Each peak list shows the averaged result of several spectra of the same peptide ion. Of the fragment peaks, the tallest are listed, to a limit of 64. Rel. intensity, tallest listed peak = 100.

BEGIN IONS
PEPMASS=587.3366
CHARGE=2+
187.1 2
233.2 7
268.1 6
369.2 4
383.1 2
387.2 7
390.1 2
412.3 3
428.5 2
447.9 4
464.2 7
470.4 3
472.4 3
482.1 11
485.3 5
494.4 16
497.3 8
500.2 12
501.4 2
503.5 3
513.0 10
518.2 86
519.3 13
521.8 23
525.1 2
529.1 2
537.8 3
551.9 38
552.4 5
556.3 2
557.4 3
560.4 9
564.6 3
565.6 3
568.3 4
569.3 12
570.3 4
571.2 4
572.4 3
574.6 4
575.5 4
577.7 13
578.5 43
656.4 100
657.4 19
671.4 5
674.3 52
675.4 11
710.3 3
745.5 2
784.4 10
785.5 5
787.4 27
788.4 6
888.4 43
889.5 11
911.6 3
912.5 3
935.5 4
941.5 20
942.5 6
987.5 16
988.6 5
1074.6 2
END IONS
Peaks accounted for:
b6: 656.4
y5: 518.2
y6: 674.3
y8: 888.4
precursor-H2O^2+: 578.5
y7: 787.4
b10^2+: 521.8
b9: 941.5
b6 iso1: 657.4
y9: 987.5
y9^2+: 494.4
y5 iso1: 519.3
b5 or y5-H2O: 500.2
y8 iso1: 889.5
y6 iso1: 675.4
b5-H2O: 482.1
b4: 387.2
y2: 233.2
y7 iso1: 788.4
b9 iso1: 942.5
b3-H2O: 268.1
y9 iso1: 988.6
b4-H2O: 369.2
y10^2+: 537.8
y10: 1074.6
b2: 187.1
Best candidate: VSVTIRPGMTL, probability 99%
Mods: none
Elemental formula: C51H92N14O15S
Calculated mass: 1172.6587 Da
Matched intensity: 73%
Residues the ladder does not order: P7-M9

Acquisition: Organism(s): Rattus norvegicus. Fragmented using CID. Expect fragment mass errors of up to 0.5 m/z.